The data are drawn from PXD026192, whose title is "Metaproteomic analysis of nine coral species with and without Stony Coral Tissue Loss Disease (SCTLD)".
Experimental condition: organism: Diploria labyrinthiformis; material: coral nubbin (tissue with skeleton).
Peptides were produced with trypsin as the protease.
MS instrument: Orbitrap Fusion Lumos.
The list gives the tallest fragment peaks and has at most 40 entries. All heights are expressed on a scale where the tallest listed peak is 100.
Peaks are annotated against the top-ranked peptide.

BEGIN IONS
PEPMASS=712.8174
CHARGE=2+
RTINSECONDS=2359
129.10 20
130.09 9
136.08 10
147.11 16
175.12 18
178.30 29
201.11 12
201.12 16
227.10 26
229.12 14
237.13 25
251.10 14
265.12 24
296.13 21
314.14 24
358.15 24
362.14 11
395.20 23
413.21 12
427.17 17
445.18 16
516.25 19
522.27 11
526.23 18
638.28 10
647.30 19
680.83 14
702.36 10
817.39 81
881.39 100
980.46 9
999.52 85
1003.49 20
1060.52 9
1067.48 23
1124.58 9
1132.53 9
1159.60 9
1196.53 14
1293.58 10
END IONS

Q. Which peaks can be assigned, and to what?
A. 129.10 is y1-H2O | 130.09 is y1-NH3 | 147.11 is y1 | 201.11 is a2 | 296.13 is int. PES-H2O | 314.14 is int. PES | 358.15 is b3 | 413.21 is int. PESV | 427.17 is b4-H2O | 445.18 is b4 | 522.27 is y4 | 526.23 is b5-H2O | 638.28 is y11-H2O^2 | 647.30 is y11^2 | 817.39 is y7-CH4SO | 881.39 is y7 | 980.46 is y8 | 1003.49 is y9-CH4SO | 1067.48 is y9 | 1132.53 is y10-CH4SO | 1196.53 is y10 | 1293.58 is y11

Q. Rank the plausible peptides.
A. MPESVPM[Oxidation]DNFNK [near certain]

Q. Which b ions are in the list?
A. b3 and b4.

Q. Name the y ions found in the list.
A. y1, y4, y7, y8, y9, y10 and y11.